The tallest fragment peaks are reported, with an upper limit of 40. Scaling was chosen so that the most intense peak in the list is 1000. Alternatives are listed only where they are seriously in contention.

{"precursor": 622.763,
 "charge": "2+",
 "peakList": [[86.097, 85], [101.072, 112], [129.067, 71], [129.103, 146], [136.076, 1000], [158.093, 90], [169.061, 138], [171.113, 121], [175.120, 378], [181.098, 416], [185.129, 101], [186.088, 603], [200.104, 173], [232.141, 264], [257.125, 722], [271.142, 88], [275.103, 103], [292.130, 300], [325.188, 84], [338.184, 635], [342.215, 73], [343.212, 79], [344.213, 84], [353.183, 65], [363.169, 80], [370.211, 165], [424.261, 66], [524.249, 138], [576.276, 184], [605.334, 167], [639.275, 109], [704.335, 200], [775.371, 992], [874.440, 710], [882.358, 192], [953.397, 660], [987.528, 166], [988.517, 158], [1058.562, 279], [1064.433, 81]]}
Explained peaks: 175.120 = y1 +R, 338.184 = y2 +Y, 524.249 = y4 +AD, 639.275 = y5 +D, 882.358 = y7 +NE, 953.397 = y8 +A, 292.130 = b2 +YQ, 363.169 = b3 +A, 158.093 = y1-NH3, 1064.433 = y9-NH3, 275.103 = b2-NH3, 101.072 = Q immonium, 136.076 = Y immonium
Peptide call: YQANEDADYR, probability 99%
Modified residues: none
Formula: C52H73N15O21
Species: Streptomyces rimosus
Stretches of unproven order: Y1-Q2, N4-E5, A7-D8

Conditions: Organism: Streptomyces rimosus subsp. rimosus. Conditions of this sample: material: cells. The protease here was trypsin. The instrument used was Q Exactive HF. Multiply charged fragments may be listed at their singly charged m/z, since the data were charge-deconvoluted.